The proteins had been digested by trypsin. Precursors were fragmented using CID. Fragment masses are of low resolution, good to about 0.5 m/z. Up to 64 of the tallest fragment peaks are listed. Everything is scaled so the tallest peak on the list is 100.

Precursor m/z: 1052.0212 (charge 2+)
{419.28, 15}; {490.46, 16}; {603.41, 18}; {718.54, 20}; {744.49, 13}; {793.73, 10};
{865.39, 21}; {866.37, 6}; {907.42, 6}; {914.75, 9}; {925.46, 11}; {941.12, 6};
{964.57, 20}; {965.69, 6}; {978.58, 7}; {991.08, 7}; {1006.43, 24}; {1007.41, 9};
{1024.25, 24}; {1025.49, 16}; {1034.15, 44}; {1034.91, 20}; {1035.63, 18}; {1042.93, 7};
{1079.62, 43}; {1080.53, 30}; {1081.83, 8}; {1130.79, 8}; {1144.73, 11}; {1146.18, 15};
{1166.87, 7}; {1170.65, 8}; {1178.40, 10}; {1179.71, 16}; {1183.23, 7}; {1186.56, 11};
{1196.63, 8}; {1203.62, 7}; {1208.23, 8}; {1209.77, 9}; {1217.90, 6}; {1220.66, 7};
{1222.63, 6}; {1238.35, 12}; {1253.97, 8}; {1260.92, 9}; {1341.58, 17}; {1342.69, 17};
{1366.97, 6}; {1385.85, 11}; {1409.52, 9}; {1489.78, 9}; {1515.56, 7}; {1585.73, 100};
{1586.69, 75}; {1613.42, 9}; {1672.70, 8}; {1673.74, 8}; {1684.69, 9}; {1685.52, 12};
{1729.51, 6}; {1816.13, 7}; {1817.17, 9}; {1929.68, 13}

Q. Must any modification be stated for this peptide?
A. Negative.

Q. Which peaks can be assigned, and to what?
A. 419.28 is y3 +MIR; 603.41 is y5 +LA; 718.54 is y6 +D; 865.39 is y7 +F; 964.57 is y8 +V; 1079.62 is y9 +D; 1341.58 is y11 +YV; 1585.73 is y13 +PF; 793.73 is y13++; 1672.70 is y14 +S; 925.46 is b8; 1385.85 is b12; 1684.69 is b15 +DLA; 744.49 is b7-H2O; 907.42 is b8-H2O; 1006.43 is b9-H2O; 1220.66 is b11-H2O; 490.46 is y4 or a5; 1042.93 is parent-H2O++; 866.37 is y7 13C; 965.69 is y8 13C; 1007.41 is b9-H2O 13C; 1080.53 is y9 13C; 1342.69 is y11 13C; 1586.69 is y13 13C; 1673.74 is y14 13C

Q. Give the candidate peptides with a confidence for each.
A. MIEGSPFYVDVFDLAMIR
Probability: 0.99
Next best: none

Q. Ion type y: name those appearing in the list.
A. y3, y5, y6, y7, y8, y9, y11, y13 and y14.

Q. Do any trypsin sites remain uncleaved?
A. None present.

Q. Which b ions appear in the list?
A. b8, b12 and b15.